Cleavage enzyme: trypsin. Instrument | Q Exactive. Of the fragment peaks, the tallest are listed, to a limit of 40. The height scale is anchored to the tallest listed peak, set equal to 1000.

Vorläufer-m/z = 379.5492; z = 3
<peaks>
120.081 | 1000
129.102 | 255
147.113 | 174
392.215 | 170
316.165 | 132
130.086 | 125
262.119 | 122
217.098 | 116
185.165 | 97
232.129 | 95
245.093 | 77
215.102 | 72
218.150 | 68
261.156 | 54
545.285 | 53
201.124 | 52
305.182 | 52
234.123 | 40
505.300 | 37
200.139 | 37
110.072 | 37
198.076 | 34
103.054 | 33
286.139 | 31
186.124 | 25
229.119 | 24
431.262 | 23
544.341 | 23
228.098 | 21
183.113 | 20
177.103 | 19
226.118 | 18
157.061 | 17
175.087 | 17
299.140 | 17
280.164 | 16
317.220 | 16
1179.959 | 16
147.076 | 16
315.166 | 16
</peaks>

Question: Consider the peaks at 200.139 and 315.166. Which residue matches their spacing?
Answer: Peak-to-peak difference 115.027; matches aspartate (D), residue mass 115.027.

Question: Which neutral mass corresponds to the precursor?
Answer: Mass (neutral) 1135.626 Da, computed as (m/z − 1.00728) × 3.

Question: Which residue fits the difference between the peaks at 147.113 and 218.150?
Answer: Between the peaks lies a gap of 71.037, matching alanine (A), for which the residue mass is 71.037.

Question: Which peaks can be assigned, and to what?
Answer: {"147.113": "y1 +K", "218.150": "y2 +A", "305.182": "y3 +S", "392.215": "y4 +S", "505.300": "y5 +L", "200.139": "b2 +AK", "315.166": "b3 +D", "129.102": "y1-18", "130.086": "y1-17", "201.124": "y2-17", "183.113": "b2-17", "229.119": "int DL", "286.139": "int DLG", "431.262": "int LGFL", "120.081": "Imm-F"}

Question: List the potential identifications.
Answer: AKDLGFLSSAK (99%)

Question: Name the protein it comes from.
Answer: ABC transporter substrate-binding protein (FUT82_09415, A0A0B7GXI0, Treponema phagedenis), residues 73 to 83.

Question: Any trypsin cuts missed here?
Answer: Number missed: 1, directly after K2.